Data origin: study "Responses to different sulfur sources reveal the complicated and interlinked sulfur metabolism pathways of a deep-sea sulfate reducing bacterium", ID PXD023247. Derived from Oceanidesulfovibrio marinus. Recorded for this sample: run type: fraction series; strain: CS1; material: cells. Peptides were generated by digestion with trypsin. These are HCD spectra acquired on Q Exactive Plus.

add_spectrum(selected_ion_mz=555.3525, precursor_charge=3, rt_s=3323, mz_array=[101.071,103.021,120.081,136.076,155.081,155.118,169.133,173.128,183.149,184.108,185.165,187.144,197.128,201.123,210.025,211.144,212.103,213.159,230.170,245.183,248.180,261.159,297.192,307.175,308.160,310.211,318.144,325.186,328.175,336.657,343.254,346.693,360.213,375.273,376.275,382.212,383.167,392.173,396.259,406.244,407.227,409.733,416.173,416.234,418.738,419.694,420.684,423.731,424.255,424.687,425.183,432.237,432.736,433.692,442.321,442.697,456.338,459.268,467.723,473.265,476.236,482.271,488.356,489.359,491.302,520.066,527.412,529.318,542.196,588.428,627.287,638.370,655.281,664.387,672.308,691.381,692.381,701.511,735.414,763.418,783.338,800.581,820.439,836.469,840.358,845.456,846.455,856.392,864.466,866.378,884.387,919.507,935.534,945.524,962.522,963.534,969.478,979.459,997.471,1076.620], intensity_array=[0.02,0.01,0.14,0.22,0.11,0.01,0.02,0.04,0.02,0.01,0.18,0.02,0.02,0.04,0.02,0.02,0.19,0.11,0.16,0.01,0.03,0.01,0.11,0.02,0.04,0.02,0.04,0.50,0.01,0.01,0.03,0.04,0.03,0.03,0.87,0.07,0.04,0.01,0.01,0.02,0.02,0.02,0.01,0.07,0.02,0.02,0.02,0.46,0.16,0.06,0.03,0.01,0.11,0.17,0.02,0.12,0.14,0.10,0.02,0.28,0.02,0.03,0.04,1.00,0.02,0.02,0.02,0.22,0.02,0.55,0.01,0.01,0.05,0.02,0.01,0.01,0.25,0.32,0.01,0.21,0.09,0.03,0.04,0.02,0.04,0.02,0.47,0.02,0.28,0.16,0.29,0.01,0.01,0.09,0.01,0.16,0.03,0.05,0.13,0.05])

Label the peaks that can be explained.
376.275: y1, 489.359: y2, 245.183: y2++, 588.428: y3, 701.511: y4, 800.581: y5, 416.234: b2, 529.318: b3, 692.381: b4, 763.418: b5, 864.466: b6, 963.534: b7, 1076.620: b8, 846.455: b6-H2O, 945.524: b7-H2O, 664.387: a4, 836.469: a6, 935.534: a7, 173.128: internal TV-CO, 185.165: internal VL-CO, 201.123: internal TV, 213.159: internal VL, 136.076: Y immonium, 230.170: cleaved tag

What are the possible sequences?
(+229.16)-ADLYATVLVLK(+229.16) (prob. 99%)

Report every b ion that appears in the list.
b2, b3, b4, b5, b6, b7 and b8.